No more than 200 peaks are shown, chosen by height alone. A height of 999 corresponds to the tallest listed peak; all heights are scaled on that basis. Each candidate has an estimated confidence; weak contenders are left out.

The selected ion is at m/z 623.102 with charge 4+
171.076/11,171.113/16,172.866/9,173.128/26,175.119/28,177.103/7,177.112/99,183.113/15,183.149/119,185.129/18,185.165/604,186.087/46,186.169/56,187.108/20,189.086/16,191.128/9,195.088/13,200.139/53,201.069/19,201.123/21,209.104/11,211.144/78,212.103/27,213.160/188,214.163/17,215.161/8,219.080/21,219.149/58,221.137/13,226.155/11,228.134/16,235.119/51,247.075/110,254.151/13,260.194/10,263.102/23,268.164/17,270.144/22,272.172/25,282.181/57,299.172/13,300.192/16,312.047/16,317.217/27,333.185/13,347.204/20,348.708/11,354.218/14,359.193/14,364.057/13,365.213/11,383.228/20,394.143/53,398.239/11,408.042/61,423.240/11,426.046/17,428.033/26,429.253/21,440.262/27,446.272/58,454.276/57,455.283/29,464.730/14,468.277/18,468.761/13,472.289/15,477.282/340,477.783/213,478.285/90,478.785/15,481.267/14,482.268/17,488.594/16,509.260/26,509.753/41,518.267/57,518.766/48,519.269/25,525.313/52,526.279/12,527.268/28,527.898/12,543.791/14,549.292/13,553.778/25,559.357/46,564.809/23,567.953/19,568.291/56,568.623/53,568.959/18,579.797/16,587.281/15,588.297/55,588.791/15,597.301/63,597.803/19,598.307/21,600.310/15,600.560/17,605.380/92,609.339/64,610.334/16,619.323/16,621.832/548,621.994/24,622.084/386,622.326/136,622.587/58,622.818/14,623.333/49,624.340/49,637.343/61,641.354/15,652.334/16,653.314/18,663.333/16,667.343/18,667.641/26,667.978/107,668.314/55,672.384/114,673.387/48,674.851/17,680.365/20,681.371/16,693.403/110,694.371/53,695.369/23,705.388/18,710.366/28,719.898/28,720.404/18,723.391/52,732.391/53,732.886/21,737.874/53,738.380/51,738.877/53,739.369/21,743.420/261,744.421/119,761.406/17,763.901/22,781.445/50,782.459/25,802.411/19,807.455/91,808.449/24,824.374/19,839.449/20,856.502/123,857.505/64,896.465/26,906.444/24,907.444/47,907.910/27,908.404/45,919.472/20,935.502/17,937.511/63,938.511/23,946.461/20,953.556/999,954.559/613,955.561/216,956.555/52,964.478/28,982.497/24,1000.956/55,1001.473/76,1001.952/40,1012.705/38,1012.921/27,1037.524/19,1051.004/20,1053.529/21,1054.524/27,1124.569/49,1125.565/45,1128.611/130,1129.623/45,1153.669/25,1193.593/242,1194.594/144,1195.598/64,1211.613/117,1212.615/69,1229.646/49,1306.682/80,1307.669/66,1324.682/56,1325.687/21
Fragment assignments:
171.08 → ST-H2O internal
171.11 → VA internal
173.13 → IS-CO internal
183.11 → IS-H2O internal
183.15 → IP-CO internal
185.13 → AI internal
185.17 → a2
186.09 → AN internal
186.17 → a2 M+1
189.09 → ST internal
195.09 → HG internal
201.12 → IS internal
209.10 → HA internal
211.14 → IP internal
213.16 → b2
214.16 → b2 M+1
260.19 → y2
282.18 → b3-H2O
300.19 → b3
317.22 → y3
359.19 → STVA internal
383.23 → b4-H2O
454.28 → y4
455.28 → y4 M+1
477.28 → y9(2+)
477.78 → y9(2+) M+1
478.29 → y9(2+) M+2
478.79 → y9(2+) M+3
525.31 → y5
637.34 → PLAFAH internal
672.38 → y6
673.39 → y6 M+1
743.42 → y7
744.42 → y7 M+1
856.50 → y8
857.51 → y8 M+1
953.56 → y9
954.56 → y9 M+1
955.56 → y9 M+2
1153.67 → y11
Assignment: VISTVAIHANTSAASIPLAFAHGIK
Confidence: fairly high
Other contenders: none
Chemical formula: C113H185N31O32
Matched intensity: 43%
Bonds covered: 11 of 24
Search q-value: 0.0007
Protein: Beta-ketoacyl-[acyl-carrier-protein] synthase III (fabH, Q9A8I4)
Species: Caulobacter vibrioides
Neutral mass: 2488.379 Da
Residues the ladder does not order: V1-I2, T4-A14, S15-I16, I24-K25

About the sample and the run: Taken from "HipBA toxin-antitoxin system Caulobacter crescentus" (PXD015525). Species of origin: Caulobacter vibrioides NA1000. The study examines three hipBA toxin-antitoxin modules in Caulobacter crescentus and their role in antibiotic persistence and phosphorylation of aminoacyl-tRNA synthetases. These runs are an initial phosphoproteome of unstressed wild-type NA1000 in exponential growth, analysed as strong cation exchange fractions enriched for phosphopeptides. The sample: strain: NA1000; material: cells; genotype: wild type; time: exponential phase; medium: PYE; extract: SCX fraction, IMAC phosphopeptide enrichment. Proteolytic enzyme: trypsin. Mass spectrometer Q Exactive, fragmentation HCD.